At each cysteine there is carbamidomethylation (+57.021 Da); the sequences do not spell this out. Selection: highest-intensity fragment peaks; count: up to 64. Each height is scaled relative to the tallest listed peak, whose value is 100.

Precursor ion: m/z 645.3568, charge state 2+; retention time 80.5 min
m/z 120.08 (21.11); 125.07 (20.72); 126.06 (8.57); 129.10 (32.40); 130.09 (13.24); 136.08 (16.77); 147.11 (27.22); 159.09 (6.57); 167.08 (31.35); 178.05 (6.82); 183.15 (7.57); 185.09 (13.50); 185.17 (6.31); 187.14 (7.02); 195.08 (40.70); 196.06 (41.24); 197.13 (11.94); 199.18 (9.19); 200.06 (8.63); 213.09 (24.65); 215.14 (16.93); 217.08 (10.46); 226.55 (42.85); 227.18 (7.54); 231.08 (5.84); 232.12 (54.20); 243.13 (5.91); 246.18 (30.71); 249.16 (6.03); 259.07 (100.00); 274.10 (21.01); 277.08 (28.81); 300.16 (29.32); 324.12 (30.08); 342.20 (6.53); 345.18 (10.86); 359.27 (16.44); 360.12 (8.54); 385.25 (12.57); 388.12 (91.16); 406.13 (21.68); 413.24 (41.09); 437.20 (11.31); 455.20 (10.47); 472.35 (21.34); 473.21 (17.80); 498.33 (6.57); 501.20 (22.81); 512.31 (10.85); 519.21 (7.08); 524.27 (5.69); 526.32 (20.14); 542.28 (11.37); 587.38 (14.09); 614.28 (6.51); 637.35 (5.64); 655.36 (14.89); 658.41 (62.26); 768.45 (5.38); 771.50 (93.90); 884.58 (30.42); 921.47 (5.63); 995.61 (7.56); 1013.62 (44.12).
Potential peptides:
- EM(+15.99)EIIADLIVK (confidence 0.99)
Modified residues: oxidation on M2; Molecular formula: C57H100N12O19S; Error: +3.3 ppm; Share of listed intensity explained: 58%; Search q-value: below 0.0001; Species: Fervidobacterium pennivorans; Observed mass: 1288.699 Da; Residues the ladder does not order: E1-M2
Peak labels:
y1+: 147.11
y2+: 246.18
y3+: 359.27
y4+: 472.35
y5+: 587.38
y6+: 658.41
y7+: 771.50
y8+: 884.58
y9+: 1013.62
b2+: 277.08
b3+: 406.13
b4+: 519.21
y1-H2O+: 129.10
y1-NH3+: 130.09
y9-H2O+: 995.61
b2-CH4SO+: 213.09
b2-H2O+: 259.07
b3-H2O+: 388.12
b4-H2O+: 501.20
b5-H2O+: 614.28
int II-CO: 199.18
int EI-CO: 215.14
int II: 227.18
int EI: 243.13
int IAD: 300.16
int DLI: 342.20
int IIAD: 413.24

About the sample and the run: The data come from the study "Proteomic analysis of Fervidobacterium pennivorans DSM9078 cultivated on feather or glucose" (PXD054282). The specimen is from Fervidobacterium pennivorans DSM 9078. The sample: strain: DSM 9078; genome: CP003260. Protease for the digest: trypsin. The spectra were recorded on Orbitrap Exploris 480.